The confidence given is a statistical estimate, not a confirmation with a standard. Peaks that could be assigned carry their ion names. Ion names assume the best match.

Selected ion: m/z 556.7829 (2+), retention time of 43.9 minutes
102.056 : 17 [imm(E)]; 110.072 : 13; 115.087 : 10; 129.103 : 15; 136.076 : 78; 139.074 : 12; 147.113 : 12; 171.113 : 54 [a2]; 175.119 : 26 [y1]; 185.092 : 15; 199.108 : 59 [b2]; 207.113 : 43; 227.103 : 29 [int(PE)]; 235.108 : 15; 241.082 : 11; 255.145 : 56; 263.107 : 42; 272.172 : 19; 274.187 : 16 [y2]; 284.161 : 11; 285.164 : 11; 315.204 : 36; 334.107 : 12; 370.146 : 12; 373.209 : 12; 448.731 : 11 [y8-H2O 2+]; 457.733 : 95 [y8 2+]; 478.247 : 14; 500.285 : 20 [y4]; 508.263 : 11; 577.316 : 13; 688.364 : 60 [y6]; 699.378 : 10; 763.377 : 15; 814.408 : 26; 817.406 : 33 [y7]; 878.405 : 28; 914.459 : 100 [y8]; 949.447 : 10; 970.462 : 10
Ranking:
1) PTPESTPEVR, 0.99
Molecular formula: C47H77N13O18; Calculated monoisotopic mass: 1111.5510 Da; Matched intensity: 48%; From protein: [histone H3]-trimethyl-L-lysine(9) demethylase (KDM4C, A0A8V0YA59); Protein positions: 348-357; Residues whose order the peaks leave open: P1-T2, S5-T6, P7-E8

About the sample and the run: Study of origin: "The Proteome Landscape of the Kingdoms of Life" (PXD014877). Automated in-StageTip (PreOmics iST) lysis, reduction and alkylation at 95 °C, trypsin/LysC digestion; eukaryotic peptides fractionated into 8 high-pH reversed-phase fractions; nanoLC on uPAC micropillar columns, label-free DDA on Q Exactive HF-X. Proteolytic enzyme: trypsin. Fragmented by HCD.